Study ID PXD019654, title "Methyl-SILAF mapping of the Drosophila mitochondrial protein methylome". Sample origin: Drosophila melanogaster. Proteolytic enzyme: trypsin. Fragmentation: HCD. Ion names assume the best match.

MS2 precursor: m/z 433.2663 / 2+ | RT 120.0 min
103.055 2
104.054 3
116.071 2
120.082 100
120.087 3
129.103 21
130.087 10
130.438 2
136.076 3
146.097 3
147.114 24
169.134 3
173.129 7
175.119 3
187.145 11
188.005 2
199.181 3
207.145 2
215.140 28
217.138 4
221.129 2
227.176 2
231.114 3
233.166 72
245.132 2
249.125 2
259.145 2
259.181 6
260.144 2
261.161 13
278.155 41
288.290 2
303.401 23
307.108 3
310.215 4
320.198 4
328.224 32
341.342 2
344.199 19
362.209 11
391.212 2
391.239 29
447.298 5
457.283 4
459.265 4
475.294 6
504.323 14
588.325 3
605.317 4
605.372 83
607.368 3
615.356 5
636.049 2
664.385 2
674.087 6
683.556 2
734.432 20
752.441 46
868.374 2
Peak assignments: 147.114 [y1]; 278.155 [y2]; 391.239 [y3]; 504.323 [y4]; 605.372 [y5]; 752.441 [y6]; 261.161 [b2]; 362.209 [b3]; 475.294 [b4]; 129.103 [y1-H2O]; 130.087 [y1-NH3]; 260.144 [y2-H2O]; 734.432 [y6-H2O]; 344.199 [b3-H2O]; 457.283 [b4-H2O]; 233.166 [a2]; 447.298 [a4]; 187.145 [TL-CO internal]; 199.181 [LL-CO internal]; 215.140 [TL internal]; 217.138 [LM-CO internal]; 221.129 [FT-CO internal]; 227.176 [LL internal]; 231.114 [FT-H2O internal]; 245.132 [LM internal]; 249.125 [FT internal]; 310.215 [TLL-H2O internal]; 328.224 [TLL internal]; 459.265 [TLLM internal]; 104.054 [imm(M)]; 120.082 [imm(F)]
Match: LFTLLMK (almost certain, 99%)
PTMs: none
Molecular formula: C42H72N8O9S
Monoisotopic mass: 864.5143 Da
Matched intensity: 86%
Organism: Drosophila melanogaster